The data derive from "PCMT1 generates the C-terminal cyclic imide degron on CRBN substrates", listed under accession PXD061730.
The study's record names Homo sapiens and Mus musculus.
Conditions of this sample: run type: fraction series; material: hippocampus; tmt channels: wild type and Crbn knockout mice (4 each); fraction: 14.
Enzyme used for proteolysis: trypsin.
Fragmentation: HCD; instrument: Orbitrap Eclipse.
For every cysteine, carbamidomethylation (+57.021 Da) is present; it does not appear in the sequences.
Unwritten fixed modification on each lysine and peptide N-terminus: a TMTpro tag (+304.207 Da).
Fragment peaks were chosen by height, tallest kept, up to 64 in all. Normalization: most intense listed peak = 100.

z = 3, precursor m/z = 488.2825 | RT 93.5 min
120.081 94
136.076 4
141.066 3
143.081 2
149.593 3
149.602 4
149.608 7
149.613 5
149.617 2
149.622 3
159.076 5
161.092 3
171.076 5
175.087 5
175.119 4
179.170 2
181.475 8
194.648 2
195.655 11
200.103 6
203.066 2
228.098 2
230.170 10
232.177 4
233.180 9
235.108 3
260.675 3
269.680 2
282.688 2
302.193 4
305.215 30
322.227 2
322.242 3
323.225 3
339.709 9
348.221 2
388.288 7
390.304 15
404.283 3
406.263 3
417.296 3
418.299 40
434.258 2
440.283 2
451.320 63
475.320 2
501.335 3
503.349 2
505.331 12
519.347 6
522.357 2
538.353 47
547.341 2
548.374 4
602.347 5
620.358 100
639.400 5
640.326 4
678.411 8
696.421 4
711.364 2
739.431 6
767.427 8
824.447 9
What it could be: {"ISDFGTSK": "99%"}
Chemical formula: C53[13C]14H109N11[15N]4O20; Monoisotopic mass: 1461.8324 Da; Error: -4.6 ppm; Share of listed intensity explained: 74%; Backbone bonds with an ion: 7 of 7; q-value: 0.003; Observed mass: 1461.826 Da
Peak labels: 120.081 [imm(F)] | 141.066 [GT-H2O internal] | 159.076 [GT internal] | 203.066 [SD internal] | 260.675 [y2-H2O(2+)] | 269.680 [y2(2+)] | 305.215 [whole tag] | 339.709 [y4-H2O(2+)] | 390.304 [a1] | 418.299 [b1] | 451.320 [y1] | 505.331 [b2] | 538.353 [y2] | 602.347 [b3-H2O] | 620.358 [b3] | 639.400 [y3] | 678.411 [y4-H2O] | 696.421 [y4] | 739.431 [a4] | 767.427 [b4] | 824.447 [b5]